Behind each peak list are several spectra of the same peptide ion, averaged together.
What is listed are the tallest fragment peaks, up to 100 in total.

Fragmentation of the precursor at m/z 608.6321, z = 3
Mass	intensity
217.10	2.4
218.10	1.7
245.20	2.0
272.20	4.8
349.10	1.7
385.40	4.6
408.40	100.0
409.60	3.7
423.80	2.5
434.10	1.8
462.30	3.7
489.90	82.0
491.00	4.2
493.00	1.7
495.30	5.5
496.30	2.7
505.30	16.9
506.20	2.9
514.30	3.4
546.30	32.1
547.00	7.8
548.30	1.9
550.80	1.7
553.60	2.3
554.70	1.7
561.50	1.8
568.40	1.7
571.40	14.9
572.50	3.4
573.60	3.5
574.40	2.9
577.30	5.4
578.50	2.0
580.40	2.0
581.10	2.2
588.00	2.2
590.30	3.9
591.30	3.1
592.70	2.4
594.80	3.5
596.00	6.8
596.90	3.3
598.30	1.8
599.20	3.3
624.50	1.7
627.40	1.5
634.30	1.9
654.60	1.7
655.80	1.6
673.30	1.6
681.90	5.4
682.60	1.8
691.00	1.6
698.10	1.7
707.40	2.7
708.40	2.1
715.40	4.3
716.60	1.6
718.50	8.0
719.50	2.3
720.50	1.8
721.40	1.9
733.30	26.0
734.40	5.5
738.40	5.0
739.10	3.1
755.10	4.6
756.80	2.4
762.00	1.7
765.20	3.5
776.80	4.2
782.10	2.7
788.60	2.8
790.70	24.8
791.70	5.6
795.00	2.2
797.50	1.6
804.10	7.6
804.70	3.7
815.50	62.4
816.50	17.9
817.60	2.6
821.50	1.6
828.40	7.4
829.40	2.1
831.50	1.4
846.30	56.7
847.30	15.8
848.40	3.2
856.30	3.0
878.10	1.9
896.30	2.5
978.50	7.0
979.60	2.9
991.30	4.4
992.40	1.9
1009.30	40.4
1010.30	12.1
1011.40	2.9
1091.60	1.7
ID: GC(+57.02)MLDGVLYPFGEIPR
Estimated probability: 0.99
Also possible: none in contention
Molecular formula: C82H126N20O23S2
Share of listed intensity explained: 72%
Backbone bonds with an ion: 13 of 15
Order taken from the database: G1-C2, P15-R16
Peak annotations: [(272.20, "y2"), (385.40, "y3"), (408.40, "y7(2+)"), (462.30, "b4"), (489.90, "y8(2+)"), (505.30, "b9(2+)"), (514.30, "y4"), (546.30, "y9(2+)"), (571.40, "y5"), (572.50, "y5 iso1"), (577.30, "b5"), (596.00, "y10(2+)"), (681.90, "y12(2+)"), (718.50, "y6"), (719.50, "y6 iso1"), (733.30, "b7"), (734.40, "b7 iso1"), (738.40, "y13(2+)"), (804.10, "y14(2+)"), (815.50, "y7"), (816.50, "y7 iso1"), (846.30, "b8"), (847.30, "b8 iso1"), (978.50, "y8"), (979.60, "y8 iso1"), (1009.30, "b9"), (1010.30, "b9 iso1")]

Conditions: Taxon: Gallus gallus. Fragmentation technique: CID. Fragments were measured at unit resolution, so match them within 0.5 m/z.